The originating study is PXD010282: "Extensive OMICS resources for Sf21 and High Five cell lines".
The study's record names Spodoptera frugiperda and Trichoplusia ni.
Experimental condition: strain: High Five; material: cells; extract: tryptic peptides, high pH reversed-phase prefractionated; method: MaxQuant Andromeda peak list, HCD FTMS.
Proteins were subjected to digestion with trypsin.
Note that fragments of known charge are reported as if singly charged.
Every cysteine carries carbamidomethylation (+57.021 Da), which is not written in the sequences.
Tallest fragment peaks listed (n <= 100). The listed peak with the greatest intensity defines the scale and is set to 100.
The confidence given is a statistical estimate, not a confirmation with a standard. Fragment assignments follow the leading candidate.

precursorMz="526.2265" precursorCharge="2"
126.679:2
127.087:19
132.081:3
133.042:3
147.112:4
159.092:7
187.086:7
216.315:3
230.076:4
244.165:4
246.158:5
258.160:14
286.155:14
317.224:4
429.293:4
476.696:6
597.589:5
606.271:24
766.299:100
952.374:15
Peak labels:
- 766.299: y6
- 606.271: y5
- 952.374: y7
- 286.155: b2
- 258.160: a2
- 159.092: immonium W
- 476.696: y7^2+
- 246.158: y2
- 133.042: immonium C(cam)
Match: VWCCAEAR (highly likely)
Mass error: +0.9 ppm
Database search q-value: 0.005
Source protein: Probable malonyl-CoA-acyl carrier protein transacylase, mitochondrial (LOC113500975, A0A7E5WAP3)
Organism: Trichoplusia ni
Order taken from the database: C4-E6, A7-R8